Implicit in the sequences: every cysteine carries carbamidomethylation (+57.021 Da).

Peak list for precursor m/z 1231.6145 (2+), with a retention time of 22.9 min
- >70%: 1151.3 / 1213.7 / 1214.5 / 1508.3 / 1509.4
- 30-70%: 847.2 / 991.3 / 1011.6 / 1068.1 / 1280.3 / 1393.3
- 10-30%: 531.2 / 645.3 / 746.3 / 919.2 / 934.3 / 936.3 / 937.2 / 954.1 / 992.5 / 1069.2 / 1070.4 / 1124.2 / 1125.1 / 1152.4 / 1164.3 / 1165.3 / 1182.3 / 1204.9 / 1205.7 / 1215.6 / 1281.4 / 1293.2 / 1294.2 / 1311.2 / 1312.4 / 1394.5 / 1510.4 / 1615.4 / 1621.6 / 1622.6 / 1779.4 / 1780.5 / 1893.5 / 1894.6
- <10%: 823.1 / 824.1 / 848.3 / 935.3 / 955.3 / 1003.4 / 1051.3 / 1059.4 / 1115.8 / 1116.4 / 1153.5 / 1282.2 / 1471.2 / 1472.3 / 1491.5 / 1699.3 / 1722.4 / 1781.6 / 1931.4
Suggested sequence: ITLLQNGTIDLECGSTTNNLER
Match probability: 99%
Other possibilities: none
Theoretical neutral mass: 2461.2119 Da
Mass error: +1.0 ppm
Intensity explained: 67%
Backbone bonds with an ion: 16 of 21
Labelled peaks: 531.2: y4, 645.3: y5, 746.3: y6, 823.1: b8-18, 824.1: b8-17, 847.2: y7, 848.3: y7 isotope, 934.3: y8, 935.3: y8 isotope, 936.3: b9-18, 937.2: b9-17, 954.1: b9, 991.3: y9, 992.5: y9 isotope, 1011.6: y18^2, 1051.3: b10-18, 1068.1: y19^2, 1151.3: y10, 1152.4: y10 isotope, 1164.3: b11-18, 1165.3: b11-18 isotope, 1182.3: b11, 1280.3: y11, 1281.4: y11 isotope, 1311.2: b12, 1312.4: b12 isotope, 1393.3: y12, 1394.5: y12 isotope, 1508.3: y13, 1509.4: y13 isotope, 1615.4: b15, 1621.6: y14, 1622.6: y14 isotope, 1722.4: y15, 1779.4: y16, 1780.5: y16 isotope, 1893.5: y17, 1894.6: y17 isotope, 1931.4: b18

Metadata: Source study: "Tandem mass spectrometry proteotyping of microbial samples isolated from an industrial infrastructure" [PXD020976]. Digestion enzyme: trypsin. For these measurements the instrument was LTQ Orbitrap. The fragment scans are low resolution (about ±0.5 m/z).